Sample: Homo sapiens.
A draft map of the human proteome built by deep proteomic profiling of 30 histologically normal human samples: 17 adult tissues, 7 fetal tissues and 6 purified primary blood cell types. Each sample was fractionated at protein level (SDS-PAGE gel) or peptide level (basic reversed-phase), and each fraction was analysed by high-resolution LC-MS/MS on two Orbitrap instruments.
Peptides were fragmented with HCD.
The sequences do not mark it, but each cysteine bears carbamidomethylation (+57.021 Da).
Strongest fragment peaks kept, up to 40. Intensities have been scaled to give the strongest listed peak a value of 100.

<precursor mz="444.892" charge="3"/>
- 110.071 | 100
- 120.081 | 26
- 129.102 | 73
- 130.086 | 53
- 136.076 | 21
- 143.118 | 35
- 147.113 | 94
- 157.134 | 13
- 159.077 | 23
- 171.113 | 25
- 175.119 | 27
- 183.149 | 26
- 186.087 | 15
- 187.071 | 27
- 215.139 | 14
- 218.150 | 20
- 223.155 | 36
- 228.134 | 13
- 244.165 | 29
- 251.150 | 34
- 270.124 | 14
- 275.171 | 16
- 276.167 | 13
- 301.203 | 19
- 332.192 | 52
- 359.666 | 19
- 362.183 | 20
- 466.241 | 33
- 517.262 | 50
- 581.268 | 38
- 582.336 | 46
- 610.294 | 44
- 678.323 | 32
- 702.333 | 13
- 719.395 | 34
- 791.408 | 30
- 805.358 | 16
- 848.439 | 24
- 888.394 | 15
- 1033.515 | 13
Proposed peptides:
#1 IGEGQQ[+0.9840]HHLGGAK - 90%
#2 IGEGQ[+0.9840]QHHLGGAK - 10%
PTMs: deamidation on Q6; Chemical formula: C56H89N19O19; Bond coverage: 11 of 12; Taxon: Homo sapiens; Measured neutral mass: 1331.654 Da; Residues whose order the peaks leave open: G4-Q5
Peak assignments, assuming the first: 110.071 = H immonium | 147.113 = y1+ | 129.102 = y1-H2O+ | 130.086 = y1-NH3+ | 332.192 = y4+ | 517.262 = y10++ | 582.336 = y6+ | 610.294 = y12++ | 223.155 = int(HL-CO) | 143.118 = a2+ | 251.150 = int(HL) | 719.395 = y7+ | 187.071 = int(GE) | 171.113 = b2+ | 848.439 = y8+ | 159.077 = int(GE-CO) | 218.150 = y2+ | 275.171 = y3+ | 186.087 = int(GQ) | 888.394 = b8+ | 1033.515 = y10+ | 228.134 = int(LGG)